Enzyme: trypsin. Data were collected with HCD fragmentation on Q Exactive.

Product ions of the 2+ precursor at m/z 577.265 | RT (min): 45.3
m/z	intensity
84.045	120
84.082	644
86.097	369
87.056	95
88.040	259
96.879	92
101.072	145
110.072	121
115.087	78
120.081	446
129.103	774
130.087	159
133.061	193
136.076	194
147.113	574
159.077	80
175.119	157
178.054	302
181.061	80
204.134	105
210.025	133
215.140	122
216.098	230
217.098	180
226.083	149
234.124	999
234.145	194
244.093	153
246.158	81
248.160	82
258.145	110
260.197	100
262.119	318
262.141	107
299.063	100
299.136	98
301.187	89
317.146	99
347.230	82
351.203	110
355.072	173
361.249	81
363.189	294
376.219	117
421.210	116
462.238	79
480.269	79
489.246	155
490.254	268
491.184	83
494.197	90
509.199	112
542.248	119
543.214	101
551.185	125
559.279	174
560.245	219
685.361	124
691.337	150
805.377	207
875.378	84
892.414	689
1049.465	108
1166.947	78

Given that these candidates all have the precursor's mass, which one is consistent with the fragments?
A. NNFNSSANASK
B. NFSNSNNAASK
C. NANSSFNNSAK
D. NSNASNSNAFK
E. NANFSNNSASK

Option B: NFSNSNNAASK. Matched ions (b and y): 3 for A, 7 for B, 1 for C, 1 for D and 2 for E.

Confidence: 99%
Fragment ions:
- a(2), 234.124
- y(1)-H2O, 129.103
- y(9), 892.414
- immonium K-NH3, 84.082
- y(1), 147.113
- immonium F, 120.081
- b(2), 262.119
- y(8), 805.377
- y(2), 234.145
- y(1)-NH3, 130.087
- y(7), 691.337
- y(4), 376.219
- a(1), 87.056
- y(9)-NH3, 875.378